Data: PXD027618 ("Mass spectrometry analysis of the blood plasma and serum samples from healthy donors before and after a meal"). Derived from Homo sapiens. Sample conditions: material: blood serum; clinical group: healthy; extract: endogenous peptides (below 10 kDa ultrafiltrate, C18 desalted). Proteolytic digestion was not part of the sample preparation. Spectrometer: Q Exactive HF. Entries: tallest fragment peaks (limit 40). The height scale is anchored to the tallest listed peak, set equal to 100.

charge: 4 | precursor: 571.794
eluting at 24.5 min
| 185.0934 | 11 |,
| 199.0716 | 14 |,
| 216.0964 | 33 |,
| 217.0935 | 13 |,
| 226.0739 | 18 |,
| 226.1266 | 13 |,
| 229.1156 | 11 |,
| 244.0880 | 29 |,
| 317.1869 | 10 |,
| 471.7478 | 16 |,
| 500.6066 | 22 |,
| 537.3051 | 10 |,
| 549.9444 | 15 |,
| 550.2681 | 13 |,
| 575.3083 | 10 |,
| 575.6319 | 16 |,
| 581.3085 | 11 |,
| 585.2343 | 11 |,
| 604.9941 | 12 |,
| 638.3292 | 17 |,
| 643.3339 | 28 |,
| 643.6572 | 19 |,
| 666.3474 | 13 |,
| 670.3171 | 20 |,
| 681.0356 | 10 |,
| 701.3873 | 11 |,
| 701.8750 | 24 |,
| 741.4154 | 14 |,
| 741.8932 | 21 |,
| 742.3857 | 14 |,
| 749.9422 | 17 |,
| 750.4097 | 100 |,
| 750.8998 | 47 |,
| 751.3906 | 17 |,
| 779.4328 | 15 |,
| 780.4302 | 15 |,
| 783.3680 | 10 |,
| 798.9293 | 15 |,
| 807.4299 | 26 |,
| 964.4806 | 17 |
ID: NEIDAQNPQIKRITDKADTN
Match confidence: strong
Modified residues: none | Monoisotopic mass: 2283.1455 Da | Matched intensity: 64% | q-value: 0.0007 | Species: Homo sapiens | Residues the ladder does not order: N1-E2, A5-Q6, Q9-I10, K11-N20
Fragment matches:
216.0964 a2
226.0739 b2-H2O
229.1156 int(ID)
244.0880 b2
500.6066 y13³⁺
581.3085 y10²⁺
604.9941 y16³⁺
643.3339 y17³⁺
643.6572 y17³⁺ isotope
681.0356 y18³⁺
701.8750 y12²⁺
741.4154 y13-H2O²⁺
741.8932 y13-NH3²⁺
742.3857 y13-NH3²⁺ isotope
750.4097 y13²⁺
750.8998 y13²⁺ isotope
751.3906 y13²⁺ 2nd isotope
798.9293 y14-NH3²⁺
807.4299 y14²⁺
964.4806 y17²⁺